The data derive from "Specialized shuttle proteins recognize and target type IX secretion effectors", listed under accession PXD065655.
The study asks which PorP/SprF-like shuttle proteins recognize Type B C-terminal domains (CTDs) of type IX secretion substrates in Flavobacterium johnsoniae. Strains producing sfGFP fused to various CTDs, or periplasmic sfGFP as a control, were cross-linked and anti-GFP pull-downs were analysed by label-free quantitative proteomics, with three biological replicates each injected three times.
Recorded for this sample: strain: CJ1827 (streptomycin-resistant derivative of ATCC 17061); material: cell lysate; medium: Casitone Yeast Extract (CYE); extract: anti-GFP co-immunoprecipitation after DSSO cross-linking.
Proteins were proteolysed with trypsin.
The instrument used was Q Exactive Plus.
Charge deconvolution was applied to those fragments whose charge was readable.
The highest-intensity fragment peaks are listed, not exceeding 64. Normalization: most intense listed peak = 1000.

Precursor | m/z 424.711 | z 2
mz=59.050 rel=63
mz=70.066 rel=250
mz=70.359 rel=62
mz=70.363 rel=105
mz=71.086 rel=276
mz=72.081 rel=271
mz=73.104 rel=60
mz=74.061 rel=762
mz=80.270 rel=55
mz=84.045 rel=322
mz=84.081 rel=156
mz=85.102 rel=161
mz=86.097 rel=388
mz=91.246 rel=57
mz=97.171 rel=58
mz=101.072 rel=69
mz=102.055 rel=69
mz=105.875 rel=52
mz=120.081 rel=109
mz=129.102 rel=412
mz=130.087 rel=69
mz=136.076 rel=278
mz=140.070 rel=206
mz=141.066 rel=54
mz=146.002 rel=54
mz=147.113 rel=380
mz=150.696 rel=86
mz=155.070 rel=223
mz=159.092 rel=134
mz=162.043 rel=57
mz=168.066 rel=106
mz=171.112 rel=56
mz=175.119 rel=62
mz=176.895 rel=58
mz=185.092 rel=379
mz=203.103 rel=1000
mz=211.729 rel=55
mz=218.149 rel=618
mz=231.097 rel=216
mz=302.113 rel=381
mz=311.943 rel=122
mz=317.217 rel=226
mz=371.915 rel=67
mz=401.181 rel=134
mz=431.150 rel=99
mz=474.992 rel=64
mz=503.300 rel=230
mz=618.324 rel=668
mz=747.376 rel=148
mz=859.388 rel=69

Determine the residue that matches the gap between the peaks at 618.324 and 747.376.
Gap 129.052: glutamate (E), residue mass 129.043.

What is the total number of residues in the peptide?
Peptide length = 7 residues.

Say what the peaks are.
- y1, 147.113
- y2, 218.149
- y3, 317.217
- y4, 503.300
- y5, 618.324
- y6, 747.376
- b2, 231.097
- y1-H2O, 129.102
- y1-NH3, 130.087
- a1, 74.061
- a2, 203.103
- internal VA, 171.112
- internal DW, 302.113
- internal DWV, 401.181
- imm(V), 72.081
- imm(E-H2O), 84.045
- imm(K-NH3), 84.081
- imm(E), 102.055
- imm(W), 159.092

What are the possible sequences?
- TEDWVAK (confidence 0.99)

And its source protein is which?
Uncharacterized protein (BKM63_02455, A0A1J7CND5), residues 49 to 55 (other genes whose proteins hold it: 1).